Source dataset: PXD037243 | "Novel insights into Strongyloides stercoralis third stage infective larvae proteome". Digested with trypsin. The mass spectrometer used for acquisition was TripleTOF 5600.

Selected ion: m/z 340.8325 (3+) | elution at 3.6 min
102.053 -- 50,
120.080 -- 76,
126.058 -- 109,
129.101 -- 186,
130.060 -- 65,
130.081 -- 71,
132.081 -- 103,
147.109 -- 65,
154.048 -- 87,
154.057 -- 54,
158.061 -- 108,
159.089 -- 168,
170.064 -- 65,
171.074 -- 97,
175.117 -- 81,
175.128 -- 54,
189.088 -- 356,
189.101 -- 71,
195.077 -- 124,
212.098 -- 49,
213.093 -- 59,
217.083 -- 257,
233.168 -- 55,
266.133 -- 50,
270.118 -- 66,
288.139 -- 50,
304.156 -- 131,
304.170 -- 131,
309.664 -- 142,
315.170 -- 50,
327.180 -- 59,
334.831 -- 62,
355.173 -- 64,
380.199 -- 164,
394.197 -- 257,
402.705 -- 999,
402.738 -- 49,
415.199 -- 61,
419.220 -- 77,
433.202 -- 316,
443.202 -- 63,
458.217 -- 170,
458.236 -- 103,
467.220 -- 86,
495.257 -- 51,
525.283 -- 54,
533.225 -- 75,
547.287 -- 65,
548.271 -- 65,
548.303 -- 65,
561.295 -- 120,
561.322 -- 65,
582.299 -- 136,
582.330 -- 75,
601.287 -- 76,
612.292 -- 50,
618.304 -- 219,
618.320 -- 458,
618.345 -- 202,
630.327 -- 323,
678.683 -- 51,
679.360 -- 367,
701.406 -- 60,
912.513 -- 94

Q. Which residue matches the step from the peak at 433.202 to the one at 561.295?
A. The distance between the peaks is 128.093, which fits the residue mass of lysine (K), 128.095.

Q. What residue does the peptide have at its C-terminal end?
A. Arginine, i.e. R.

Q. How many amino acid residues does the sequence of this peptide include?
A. Its length is 8 residues.

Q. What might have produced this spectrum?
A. SEWGKEER
Assignment confidence: 0.99
Runners-up: none close

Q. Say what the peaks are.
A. 402.71 = y6++, 618.32 = y5, 189.09 = a2, 433.20 = y3, 217.08 = b2, 394.20 = y6-NH3++, 458.22 = y7-H2O++, 309.66 = y5++, 304.16 = y2, 561.30 = y4, 467.22 = y7++, 175.12 = y1, 601.29 = y5-NH3, 334.83 = precursor-H2O+++, 415.20 = y3-H2O, 102.05 = imm E

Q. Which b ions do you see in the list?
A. b2.

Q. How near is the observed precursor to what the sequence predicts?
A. Referenced to the computed m/z of 340.8297, the error is +8.3 ppm.